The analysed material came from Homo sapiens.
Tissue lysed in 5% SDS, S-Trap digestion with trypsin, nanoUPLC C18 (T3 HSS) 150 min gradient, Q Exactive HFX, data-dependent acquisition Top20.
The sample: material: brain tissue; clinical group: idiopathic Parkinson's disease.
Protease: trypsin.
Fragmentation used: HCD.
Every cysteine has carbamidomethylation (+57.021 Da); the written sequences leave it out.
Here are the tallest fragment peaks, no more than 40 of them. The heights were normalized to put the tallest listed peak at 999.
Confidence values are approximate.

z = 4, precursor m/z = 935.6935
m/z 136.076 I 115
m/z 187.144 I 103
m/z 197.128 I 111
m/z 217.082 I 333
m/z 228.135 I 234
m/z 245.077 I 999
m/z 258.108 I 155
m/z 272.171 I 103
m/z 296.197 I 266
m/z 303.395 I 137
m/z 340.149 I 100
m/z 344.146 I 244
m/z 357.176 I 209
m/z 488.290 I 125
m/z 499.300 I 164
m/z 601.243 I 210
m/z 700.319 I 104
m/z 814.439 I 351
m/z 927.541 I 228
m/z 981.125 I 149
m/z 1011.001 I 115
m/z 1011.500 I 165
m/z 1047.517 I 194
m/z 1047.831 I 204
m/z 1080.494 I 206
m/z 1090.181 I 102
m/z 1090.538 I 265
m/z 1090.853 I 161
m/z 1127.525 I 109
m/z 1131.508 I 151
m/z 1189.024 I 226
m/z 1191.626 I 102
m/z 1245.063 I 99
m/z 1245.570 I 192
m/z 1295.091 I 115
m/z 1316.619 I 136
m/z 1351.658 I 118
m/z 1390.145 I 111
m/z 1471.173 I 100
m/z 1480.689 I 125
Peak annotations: 272.171 = y2+ +PR | 499.300 = y4+ +QV | 814.439 = y7+ +SID | 927.541 = y8+ +I | 1191.626 = y10+ +TY | 1351.658 = y11+ +C | 1480.689 = y12+ +E | 1011.001 = y17++ | 1471.173 = y25++ | 981.125 = y25+++ | 1090.181 = y28+++ +EVV | 245.077 = b2+ +DE | 344.146 = b3+ +V | 601.243 = b5+ +QE | 700.319 = b6+ +V | 217.082 = a2+ | 197.128 = internal VP | 228.135 = internal VQ | 258.108 = internal QE | 357.176 = internal EVQ | 136.076 = Imm-Y | 1011.500 = y17++ isotope
Leading candidate: DEVQEVVYFSAADHEPESKVECTYISIDQVPR (90%)
Molecular formula: C163H247N41O58S
Monoisotopic mass: 3738.7359 Da
Error: +2.4 ppm
Cleavages seen: 14 of 31
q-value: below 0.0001
Source protein: Secernin-1 (SCRN1, Q12765)
Residues: 33-64
Protein's organism: Homo sapiens
Measured neutral mass: 3738.745 Da
Residues whose order the peaks leave open: D1-E2, Y8-E15, P16-V20, T23-Y24, S26-D28, Q29-V30, P31-R32